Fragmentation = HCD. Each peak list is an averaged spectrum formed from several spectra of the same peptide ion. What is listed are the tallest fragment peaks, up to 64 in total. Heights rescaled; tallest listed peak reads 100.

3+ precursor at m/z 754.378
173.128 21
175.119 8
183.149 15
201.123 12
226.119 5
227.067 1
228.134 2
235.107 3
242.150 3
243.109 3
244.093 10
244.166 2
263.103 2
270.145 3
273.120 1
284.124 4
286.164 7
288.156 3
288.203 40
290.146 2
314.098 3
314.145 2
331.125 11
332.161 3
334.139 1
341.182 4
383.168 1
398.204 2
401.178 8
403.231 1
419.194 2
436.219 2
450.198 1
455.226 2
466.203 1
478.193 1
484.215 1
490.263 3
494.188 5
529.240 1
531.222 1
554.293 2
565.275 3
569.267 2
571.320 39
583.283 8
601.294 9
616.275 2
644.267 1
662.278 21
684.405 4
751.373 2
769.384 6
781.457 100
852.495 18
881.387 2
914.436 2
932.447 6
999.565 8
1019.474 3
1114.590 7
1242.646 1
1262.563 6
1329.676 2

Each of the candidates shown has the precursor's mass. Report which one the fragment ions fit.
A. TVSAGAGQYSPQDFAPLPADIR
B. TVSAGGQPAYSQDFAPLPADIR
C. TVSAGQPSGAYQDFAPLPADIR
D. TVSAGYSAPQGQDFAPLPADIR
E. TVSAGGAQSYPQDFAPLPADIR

B, sequence TVSAGGQPAYSQDFAPLPADIR. The b and y ions that match come to 15 for A, 19 for B, 15 for C, 15 for D and 15 for E.

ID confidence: 0.99
Identified fragments: 781.46 y_7+; 288.20 y_2+; 571.32 y_5+; 173.13 a_2+; 662.28 internal-PAYSQD; 852.50 y_8+; 201.12 b_2+; 331.13 internal-SQD; 244.09 internal-QD; 601.29 b_7+; 999.57 y_9+; 583.28 b_7-H2O+; 175.12 y_1+; 286.16 y_5++; 1114.59 y_10+; 1262.56 b_13+; 769.38 b_9+; 932.45 b_10+; 226.12 internal-QP; 494.19 internal-YSQD; 284.12 internal-PAD; 684.41 y_6+; 341.18 b_4-H2O+; 235.11 internal-AY; 332.16 internal-PAY; 288.16 b_3+; 270.15 b_3-H2O+; 243.11 internal-GGQ; 1019.47 b_11+; 1329.68 y_12+; 263.10 internal-DF; 554.29 y_5-NH3+; 914.44 b_10-H2O+; 455.23 b_6-H2O+; 398.20 b_5-H2O+; 419.19 internal-PAYS; 751.37 b_9-H2O+; 314.15 internal-AGGQ; 403.23 y_3+; 334.14 internal-DFA; 273.12 internal-SAGG; 1242.65 y_11+; 450.20 internal-AYSQ; 478.19 internal-SQDF